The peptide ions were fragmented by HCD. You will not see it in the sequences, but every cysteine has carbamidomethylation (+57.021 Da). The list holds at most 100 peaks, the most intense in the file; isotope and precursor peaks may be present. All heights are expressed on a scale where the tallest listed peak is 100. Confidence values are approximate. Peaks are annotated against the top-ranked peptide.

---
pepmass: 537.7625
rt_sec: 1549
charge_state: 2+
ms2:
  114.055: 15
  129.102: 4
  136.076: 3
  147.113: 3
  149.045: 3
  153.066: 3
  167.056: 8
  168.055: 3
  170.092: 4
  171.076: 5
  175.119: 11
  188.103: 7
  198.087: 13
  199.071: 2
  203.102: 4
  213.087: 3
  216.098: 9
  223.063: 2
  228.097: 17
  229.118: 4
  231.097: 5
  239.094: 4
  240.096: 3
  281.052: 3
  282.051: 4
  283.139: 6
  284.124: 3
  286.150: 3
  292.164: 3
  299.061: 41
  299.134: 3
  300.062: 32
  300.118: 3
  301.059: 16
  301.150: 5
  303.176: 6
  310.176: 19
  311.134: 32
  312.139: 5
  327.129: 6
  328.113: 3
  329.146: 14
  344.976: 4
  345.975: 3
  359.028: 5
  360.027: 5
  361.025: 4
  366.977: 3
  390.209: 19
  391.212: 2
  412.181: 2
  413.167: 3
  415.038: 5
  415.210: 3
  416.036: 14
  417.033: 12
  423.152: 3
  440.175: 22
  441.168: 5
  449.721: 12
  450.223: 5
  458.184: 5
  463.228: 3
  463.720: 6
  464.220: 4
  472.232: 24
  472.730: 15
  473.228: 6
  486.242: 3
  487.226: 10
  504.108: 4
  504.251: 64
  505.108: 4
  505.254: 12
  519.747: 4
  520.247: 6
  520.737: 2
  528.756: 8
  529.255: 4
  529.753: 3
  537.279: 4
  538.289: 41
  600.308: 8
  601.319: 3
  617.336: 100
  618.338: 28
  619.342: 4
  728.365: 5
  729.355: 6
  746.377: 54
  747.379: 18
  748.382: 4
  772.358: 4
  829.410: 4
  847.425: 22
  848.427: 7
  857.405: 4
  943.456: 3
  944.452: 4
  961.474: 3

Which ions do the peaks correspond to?
114.055 b1, 175.119 y1, 188.103 internal NT-CO, 198.087 internal NT-H2O, 203.102 internal TE-CO, 213.087 internal TE-H2O, 216.098 internal NT, 228.097 b2, 231.097 internal TE, 286.150 y2-NH3, 301.150 a3, 303.176 y2, 311.134 b3-H2O, 312.139 b3-H2O iso1, 329.146 b3, 390.209 y3, 391.212 y3 iso1, 415.210 y7-H2O(2+), 440.175 b4-H2O, 458.184 b4, 472.232 y8-H2O(2+), 472.730 y8-H2O(2+) iso1, 473.228 y8-H2O(2+) iso2, 486.242 y4-H2O, 487.226 y4-NH3, 504.251 y4, 505.254 y4 iso1, 528.756 p-H2O(2+), 529.255 p-H2O(2+) iso1, 529.753 p-H2O(2+) iso2, 600.308 y5-NH3, 617.336 y5, 618.338 y5 iso1, 619.342 y5 iso2, 728.365 y6-H2O, 729.355 y6-NH3, 746.377 y6, 747.379 y6 iso1, 748.382 y6 iso2, 829.410 y7-H2O, 847.425 y7, 848.427 y7 iso1, 943.456 y8-H2O, 944.452 y8-H2O iso1, 961.474 y8

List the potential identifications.
[Acetyl]-ANTEINSQR
Chance of being right: 99%
Other candidates: none close